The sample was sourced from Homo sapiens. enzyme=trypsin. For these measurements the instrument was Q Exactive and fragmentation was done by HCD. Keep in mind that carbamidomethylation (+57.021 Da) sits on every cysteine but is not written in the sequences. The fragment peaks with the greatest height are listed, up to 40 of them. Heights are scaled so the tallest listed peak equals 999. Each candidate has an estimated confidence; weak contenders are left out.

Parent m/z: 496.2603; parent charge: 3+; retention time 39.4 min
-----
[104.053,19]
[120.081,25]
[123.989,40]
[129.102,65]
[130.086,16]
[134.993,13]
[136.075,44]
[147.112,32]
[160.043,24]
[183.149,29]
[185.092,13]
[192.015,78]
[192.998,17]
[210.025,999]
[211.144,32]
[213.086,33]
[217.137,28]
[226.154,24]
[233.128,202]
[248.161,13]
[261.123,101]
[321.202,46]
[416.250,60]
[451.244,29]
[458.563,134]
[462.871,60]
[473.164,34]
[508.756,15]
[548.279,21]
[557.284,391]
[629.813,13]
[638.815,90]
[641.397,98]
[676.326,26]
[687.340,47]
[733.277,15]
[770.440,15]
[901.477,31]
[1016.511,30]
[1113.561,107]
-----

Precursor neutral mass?
Evaluating 3 × (m/z − 1.00728) gives 1485.759 Da.

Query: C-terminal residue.
K = lysine.

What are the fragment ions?
147.11 -> y1, 248.16 -> y2, 416.25 -> y4, 641.40 -> y6, 321.20 -> y6^2+, 770.44 -> y7, 901.48 -> y8, 451.24 -> y8^2+, 1016.51 -> y9, 508.76 -> y9^2+, 1113.56 -> y10, 557.28 -> y10^2+, 638.82 -> y11^2+, 687.34 -> y12^2+, 458.56 -> y12^3+, 211.14 -> b2, 129.10 -> y1-H2O, 130.09 -> y1-NH3, 548.28 -> y10-H2O^2+, 629.81 -> y11-H2O^2+, 183.15 -> a2, 104.05 -> imm M, 136.08 -> imm Y

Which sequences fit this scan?
IPYPDMEPKPATK, probability 99%